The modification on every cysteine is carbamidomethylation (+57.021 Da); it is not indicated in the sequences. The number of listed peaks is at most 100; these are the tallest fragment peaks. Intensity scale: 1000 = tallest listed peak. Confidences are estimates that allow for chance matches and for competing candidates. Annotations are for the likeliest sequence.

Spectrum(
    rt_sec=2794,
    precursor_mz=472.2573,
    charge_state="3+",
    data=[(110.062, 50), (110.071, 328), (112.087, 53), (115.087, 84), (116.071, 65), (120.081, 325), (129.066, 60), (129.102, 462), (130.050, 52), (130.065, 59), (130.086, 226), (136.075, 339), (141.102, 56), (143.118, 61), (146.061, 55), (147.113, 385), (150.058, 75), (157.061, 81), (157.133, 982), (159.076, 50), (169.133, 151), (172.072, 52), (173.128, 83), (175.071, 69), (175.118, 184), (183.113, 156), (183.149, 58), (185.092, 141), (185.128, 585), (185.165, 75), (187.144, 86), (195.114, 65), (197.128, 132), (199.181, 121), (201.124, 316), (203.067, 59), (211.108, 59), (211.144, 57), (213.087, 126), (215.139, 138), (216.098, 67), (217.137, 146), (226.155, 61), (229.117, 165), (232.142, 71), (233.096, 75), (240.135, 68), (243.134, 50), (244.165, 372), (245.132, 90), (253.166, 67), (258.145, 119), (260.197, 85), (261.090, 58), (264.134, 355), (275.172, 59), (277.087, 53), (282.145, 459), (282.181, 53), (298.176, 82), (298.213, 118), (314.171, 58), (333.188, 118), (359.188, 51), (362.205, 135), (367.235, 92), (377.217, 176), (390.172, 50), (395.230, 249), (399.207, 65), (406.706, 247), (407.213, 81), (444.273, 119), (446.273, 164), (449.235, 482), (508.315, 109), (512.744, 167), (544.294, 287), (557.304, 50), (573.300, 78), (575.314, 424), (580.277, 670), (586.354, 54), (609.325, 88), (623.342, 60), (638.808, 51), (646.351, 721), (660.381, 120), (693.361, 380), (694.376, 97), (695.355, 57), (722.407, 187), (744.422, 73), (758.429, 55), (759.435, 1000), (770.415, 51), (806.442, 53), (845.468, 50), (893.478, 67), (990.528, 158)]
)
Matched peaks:
ion	m/z
y5	580.277
y4	449.235
y1-H2O	129.102
internal PPS	282.145
y1	147.113
y6	693.361
internal PPS-H2O	264.134
a2	201.124
y10++	544.294
internal PPSI	395.230
y1-NH3	130.086
b7	722.407
b2	229.117
y9	990.528
y3	362.205
y2-NH3	258.145
internal PPSII	508.315
b6	609.325
internal PSI	298.176
y8	893.478
y2	275.172
b2-H2O	211.108
y7	806.442
Best candidate: EVVPPSIIMSSQK
P(correct): 99%
Close rivals: none close
PTMs: none; Calculated monoisotopic mass: 1413.7538 Da; Mass error: -2.6 ppm; Explained intensity: 34%; Backbone bonds with an ion: 11 of 12; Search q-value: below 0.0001; From protein: NADH dehydrogenase [ubiquinone] 1 alpha subcomplex subunit 7 (Ndufa7, Q9Z1P6); Precursor neutral mass: 1413.750 Da; Order taken from the database: E1-V2
Looks chimeric with: AILAELTGR (2+), giving y1 175.118, b2 185.128, y2 232.142, b3 298.213, y3 333.188, y4 446.273, y5 575.314, y6 646.351, y7 759.435

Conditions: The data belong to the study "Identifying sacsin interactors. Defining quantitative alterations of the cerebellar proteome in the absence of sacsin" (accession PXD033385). Organisms in this study: Homo sapiens and Mus musculus. Sample conditions: strain: C57BL/6; material: cerebellum; genotype: wild type; extract: whole tissue lysate (8 M urea); method: Orbitrap Exploris 480. Proteins were proteolysed with trypsin. Which fragmentation method? HCD.